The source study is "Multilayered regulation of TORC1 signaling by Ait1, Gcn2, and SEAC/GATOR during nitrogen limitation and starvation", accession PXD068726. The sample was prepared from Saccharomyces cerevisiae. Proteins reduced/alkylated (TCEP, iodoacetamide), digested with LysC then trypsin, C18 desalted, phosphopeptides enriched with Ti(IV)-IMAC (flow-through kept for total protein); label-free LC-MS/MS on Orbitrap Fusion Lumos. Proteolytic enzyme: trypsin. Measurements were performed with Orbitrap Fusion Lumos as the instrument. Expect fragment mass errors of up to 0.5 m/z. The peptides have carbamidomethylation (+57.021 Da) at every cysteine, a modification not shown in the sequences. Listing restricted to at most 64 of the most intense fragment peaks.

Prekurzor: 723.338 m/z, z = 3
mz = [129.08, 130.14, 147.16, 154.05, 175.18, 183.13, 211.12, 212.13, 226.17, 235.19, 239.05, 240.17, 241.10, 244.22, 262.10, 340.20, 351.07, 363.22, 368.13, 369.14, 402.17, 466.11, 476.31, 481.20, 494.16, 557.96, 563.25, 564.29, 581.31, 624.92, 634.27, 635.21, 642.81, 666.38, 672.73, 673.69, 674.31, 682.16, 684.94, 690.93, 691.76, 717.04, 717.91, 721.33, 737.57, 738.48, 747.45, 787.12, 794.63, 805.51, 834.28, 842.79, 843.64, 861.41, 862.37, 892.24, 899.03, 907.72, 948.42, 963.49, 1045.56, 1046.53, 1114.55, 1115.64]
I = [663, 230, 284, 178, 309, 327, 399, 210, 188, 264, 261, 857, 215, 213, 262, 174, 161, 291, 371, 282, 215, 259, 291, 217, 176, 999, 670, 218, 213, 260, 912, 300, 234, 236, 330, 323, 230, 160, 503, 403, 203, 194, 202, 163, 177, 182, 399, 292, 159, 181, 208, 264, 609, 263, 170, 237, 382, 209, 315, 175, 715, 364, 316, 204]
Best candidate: QQEPLIQNRTGNQS(ph)MTDK
Probability correct: 0.80
Runners-up: QQEPLIQNRT(ph)GNQSMTDK (0.20)
Same sequence; the site is what is uncertain.
Protein: Epsin-1 (ENT1, Q12518)
Species: Saccharomyces cerevisiae
Precursor neutral mass: 2166.992 Da
Identified fragments (first sequence):
129.08: y1-18 or b2^2
147.16: y1
239.05: b2-18
244.22: y2-18
262.10: y2
363.22: y3
368.13: b3-18
466.11: b4-17
476.31: y4-18 or b8^2
494.16: y4
563.25: y5-98
564.29: y5-98 iso1
666.38: y11^2
690.93: precursor-98^3
787.12: y13^2
794.63: y14-98^2
843.64: y14^2
892.24: y15^2
907.72: y16-98^2
963.49: y9-98